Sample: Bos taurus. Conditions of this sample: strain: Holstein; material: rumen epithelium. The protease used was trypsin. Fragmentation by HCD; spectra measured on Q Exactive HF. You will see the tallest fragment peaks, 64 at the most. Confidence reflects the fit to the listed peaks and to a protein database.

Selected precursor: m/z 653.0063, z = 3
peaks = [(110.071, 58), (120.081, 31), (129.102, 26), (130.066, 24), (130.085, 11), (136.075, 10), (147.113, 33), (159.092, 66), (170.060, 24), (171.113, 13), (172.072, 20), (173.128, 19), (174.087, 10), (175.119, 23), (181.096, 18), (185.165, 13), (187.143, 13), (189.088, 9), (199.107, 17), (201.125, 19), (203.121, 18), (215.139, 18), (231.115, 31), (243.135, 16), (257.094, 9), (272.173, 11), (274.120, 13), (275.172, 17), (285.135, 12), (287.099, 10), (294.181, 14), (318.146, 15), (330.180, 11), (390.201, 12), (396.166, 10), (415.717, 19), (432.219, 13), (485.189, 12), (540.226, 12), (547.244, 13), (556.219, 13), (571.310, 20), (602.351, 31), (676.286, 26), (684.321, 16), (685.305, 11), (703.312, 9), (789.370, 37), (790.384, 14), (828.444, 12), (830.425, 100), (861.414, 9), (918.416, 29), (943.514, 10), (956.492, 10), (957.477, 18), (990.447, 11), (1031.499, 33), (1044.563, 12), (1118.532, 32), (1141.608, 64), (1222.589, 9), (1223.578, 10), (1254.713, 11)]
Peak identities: 129.10: y1-H2O, 130.09: y1-NH3, 147.11: y1, 172.07: b2, 287.10: b3, 318.15: int SVM, 415.72: y7++, 485.19: int PEEE, 571.31: y10++, 684.32: int PEEEAK, 685.31: b7-H2O, 703.31: b7, 830.43: y7, 943.51: y8, 1044.56: y9, 1141.61: y10, 1254.71: y11
Assignment: NGDSVMVLPTIPEEEAKK (confidence 0.90)
Calculated monoisotopic mass: 1955.9874 Da; Mass error: +4.9 ppm; Share of listed intensity explained: 31%; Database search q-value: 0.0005; Residues whose order the peaks leave open: N1-G2, S4-V7, P12-K17